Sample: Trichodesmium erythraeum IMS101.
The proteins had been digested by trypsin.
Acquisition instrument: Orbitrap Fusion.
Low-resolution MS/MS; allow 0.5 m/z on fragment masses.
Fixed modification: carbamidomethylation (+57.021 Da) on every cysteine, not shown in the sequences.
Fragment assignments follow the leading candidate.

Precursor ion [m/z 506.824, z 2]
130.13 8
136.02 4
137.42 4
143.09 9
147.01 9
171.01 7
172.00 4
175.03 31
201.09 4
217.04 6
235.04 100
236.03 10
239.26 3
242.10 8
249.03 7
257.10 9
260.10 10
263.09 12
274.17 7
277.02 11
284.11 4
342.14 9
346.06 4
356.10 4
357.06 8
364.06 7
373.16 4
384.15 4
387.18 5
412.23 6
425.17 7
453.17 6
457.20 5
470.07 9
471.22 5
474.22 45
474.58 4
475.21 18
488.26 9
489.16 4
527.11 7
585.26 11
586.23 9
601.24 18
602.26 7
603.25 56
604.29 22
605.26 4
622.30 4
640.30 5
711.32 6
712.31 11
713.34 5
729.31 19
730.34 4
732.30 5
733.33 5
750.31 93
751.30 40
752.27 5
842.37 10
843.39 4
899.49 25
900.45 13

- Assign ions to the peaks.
  y1 (147.01) | y2 (260.10) | y3 (373.16) | y4 (488.26) | y5 (601.24) | y6 (729.31) | y7 (842.37) | y8 (899.49) | b2 (171.01) | b3 (284.11) | b4 (412.23) | b6 (640.30) | y2-H2O (242.10) | y6-H2O (711.32) | y6-NH3 (712.31) | b6-H2O (622.30) | a2 (143.09) | a4 (384.15) | y4 13C (489.16) | y5 13C (602.26) | y6-NH3 13C (713.34) | y6 13C (730.34) | y7 13C (843.39) | y8 13C (900.45)

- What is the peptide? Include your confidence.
  LGLQLDILK, probability 99%